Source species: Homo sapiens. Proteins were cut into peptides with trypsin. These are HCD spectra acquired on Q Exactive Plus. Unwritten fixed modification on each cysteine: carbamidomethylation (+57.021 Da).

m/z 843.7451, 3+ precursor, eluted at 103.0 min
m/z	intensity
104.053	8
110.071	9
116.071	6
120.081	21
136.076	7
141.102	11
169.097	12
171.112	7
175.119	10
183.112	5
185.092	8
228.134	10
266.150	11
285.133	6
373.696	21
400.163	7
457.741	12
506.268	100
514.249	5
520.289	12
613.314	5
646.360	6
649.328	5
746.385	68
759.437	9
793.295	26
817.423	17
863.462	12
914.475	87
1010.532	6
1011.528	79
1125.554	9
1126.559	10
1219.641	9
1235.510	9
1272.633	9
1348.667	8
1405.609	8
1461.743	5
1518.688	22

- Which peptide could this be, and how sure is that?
  1. LGIDDLVHFDFMDPPAPETLMR (prob. 99%)

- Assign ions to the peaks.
  imm. M (104.053), imm. H (110.071), imm. F (120.081), int PA-CO (141.102), int PA (169.097), b2 (171.112), y1 (175.119), int PPA (266.150), int HF (285.133), y6^2 (373.696), int HFD (400.163), y8^2 (457.741), y9^2 (506.268), b5 (514.249), y4 (520.289), y5 (649.328), y6 (746.385), y7 (817.423), b8 (863.462), y8 (914.475), b9 (1010.532), y9 (1011.528), b10 (1125.554), y10 (1126.559), b11 (1272.633), b13 (1518.688)